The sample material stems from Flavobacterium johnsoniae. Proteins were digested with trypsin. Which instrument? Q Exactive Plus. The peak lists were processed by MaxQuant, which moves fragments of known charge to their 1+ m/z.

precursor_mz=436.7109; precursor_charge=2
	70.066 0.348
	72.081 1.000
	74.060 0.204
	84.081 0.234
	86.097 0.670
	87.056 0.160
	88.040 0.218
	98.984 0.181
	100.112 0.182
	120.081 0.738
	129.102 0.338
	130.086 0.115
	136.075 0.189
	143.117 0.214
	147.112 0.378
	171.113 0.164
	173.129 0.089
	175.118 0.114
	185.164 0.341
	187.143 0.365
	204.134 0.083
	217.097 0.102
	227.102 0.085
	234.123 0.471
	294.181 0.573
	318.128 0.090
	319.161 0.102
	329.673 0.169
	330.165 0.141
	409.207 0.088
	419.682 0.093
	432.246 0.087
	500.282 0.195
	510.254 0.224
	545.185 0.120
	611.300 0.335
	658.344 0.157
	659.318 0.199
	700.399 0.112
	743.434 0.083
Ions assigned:
147.11  y1 +K
294.18  y2 +F
409.21  y3 +D
510.25  y4 +T
611.30  y5 +T
129.10  y1-18
130.09  y1-17
87.06  a1
234.12  a2
318.13  internal TTD
74.06  imm T
84.08  imm K-17
88.04  imm D
120.08  imm F
Top candidate: NFTTDFK [99%]
Elemental formula: C40H57N9O13 | Monoisotopic mass: 871.4076 Da | Share of listed intensity explained: 43% | Bond coverage: 5 of 6 | Species: Flavobacterium johnsoniae | Order not shown by the fragments: N1-F2